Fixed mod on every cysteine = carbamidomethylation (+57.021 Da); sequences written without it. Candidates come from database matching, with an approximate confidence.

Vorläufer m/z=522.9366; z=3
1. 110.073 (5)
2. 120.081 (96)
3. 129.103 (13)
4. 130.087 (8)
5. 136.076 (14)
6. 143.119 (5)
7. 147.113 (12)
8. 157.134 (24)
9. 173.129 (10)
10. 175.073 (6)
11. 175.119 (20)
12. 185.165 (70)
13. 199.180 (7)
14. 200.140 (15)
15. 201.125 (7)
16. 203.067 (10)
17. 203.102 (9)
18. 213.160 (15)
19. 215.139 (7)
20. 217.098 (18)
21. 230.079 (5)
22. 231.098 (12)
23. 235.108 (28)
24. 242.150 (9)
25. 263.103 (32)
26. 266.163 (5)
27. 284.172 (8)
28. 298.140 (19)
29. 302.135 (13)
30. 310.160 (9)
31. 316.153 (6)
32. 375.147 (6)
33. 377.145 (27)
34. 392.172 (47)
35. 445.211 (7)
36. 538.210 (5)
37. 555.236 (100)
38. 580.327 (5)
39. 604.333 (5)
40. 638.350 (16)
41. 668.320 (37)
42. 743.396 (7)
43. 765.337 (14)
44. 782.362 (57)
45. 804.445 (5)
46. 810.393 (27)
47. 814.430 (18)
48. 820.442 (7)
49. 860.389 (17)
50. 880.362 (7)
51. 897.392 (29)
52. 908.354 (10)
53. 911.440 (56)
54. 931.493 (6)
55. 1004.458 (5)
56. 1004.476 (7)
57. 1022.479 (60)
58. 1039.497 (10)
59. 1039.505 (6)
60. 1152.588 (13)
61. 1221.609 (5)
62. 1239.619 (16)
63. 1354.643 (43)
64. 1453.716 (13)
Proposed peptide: IVDSLQTGDK[+226.0776]HK [fairly high]
Modifications: biotinylation on K10; Formula: C67H111N19O22S; Error: +0.5 ppm; Matched intensity: 37%; Bond coverage: 11 of 11; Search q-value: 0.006; Precursor neutral mass: 1565.788 Da
Fragment assignments:
- 147.113: y1
- 284.172: y2
- 638.350: y3
- 810.393: y5
- 911.440: y6
- 1039.497: y7
- 1152.588: y8
- 1239.619: y9
- 1354.643: y10
- 1453.716: y11
- 213.160: b2
- 814.430: b8
- 129.103: y1-H2O
- 130.087: y1-NH3
- 266.163: y2-H2O
- 1022.479: y7-NH3
- 1221.609: y9-H2O
- 185.165: a2
- 298.140: internal-DSL-H2O
- 302.135: internal-VDS
- 316.153: internal-DSL
- 110.073: immonium H

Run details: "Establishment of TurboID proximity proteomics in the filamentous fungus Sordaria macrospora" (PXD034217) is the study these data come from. This sample is of Sordaria macrospora origin. Conditions of this sample: material: mycelium; medium: Sordaria Westergaard's medium with 50 nM biotin and 40 mg/L arginine; time: 4 days growth; treatment: biotin boost 10 µM, 30 min; extract: biotin affinity purification (Strep-Tactin). Proteins were proteolysed with trypsin. The spectra were recorded on Q Exactive HF. Fragments with a clear isotope pattern were recalculated as singly charged ions.